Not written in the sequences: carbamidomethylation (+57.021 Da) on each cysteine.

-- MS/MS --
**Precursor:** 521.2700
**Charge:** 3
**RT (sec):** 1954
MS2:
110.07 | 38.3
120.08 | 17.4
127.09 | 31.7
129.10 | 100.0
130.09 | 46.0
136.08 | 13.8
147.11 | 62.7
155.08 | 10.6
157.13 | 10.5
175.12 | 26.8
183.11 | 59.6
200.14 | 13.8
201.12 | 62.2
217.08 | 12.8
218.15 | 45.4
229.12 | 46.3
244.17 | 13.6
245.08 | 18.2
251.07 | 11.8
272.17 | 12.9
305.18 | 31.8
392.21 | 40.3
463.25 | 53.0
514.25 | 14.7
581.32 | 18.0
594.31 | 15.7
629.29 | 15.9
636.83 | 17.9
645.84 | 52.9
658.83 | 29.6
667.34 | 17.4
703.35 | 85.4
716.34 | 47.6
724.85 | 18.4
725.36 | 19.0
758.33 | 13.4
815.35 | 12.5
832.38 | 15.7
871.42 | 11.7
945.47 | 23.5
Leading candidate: [+43.0058]-LDELRDEGKASSAK (confidence 98%)
Mods: carbamylation on the N-terminus
Elemental formula: C63H108N20O26
Calculated monoisotopic mass: 1560.7744 Da
Backbone bonds with an ion: 9 of 13
Organism: Homo sapiens
Stretches of unproven order: R5-K9
Peak assignments:
129.10,a(1)
130.09,y(1)-NH3
147.11,y(1)
200.14,y(2)-H2O
201.12,y(2)-NH3
217.08,int DE-CO
218.15,y(2)
245.08,int DE
305.18,y(3)
392.21,y(4)
463.25,y(5)
514.25,b(4)
581.32,y(11)(2+)
636.83,y(12)-H2O(2+)
645.84,y(12)(2+)
703.35,y(13)(2+)

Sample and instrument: The material is from Homo sapiens. Conditions of this sample: material: colon mucosa biopsy (sigmoid); clinical group: healthy control; method: nanoLC C18, Q Exactive Plus, positive DDA, label-free. Proteins were digested with trypsin. For these spectra the fragmentation method was HCD.